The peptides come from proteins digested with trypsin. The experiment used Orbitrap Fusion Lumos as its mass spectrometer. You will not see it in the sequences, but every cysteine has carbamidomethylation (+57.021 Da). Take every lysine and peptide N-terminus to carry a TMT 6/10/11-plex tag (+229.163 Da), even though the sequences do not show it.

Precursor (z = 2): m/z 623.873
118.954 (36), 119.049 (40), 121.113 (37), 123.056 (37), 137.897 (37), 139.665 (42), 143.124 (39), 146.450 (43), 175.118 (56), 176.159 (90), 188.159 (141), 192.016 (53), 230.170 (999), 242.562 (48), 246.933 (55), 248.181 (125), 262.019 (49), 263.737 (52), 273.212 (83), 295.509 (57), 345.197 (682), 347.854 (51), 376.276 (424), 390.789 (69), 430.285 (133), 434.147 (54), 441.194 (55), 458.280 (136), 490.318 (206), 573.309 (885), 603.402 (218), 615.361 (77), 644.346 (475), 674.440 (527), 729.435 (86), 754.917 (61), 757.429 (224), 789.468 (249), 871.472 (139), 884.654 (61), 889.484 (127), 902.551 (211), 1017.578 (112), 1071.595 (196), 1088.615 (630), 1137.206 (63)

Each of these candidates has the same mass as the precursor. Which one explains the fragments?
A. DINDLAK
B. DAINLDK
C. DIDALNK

Candidate C, DIDALNK. Match counts for b and y ions: 6 for A, 4 for B and 12 for C.

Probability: 99%
Peak annotations:
tag ion: 230.170
b1: 345.197
y1: 376.276
a2: 430.285
b2: 458.280
y2: 490.318
b3: 573.309
y3: 603.402
precursor-17^2+: 615.361
b4: 644.346
y4: 674.440
a5: 729.435
b5: 757.429
y5: 789.468
b6: 871.472
y6: 902.551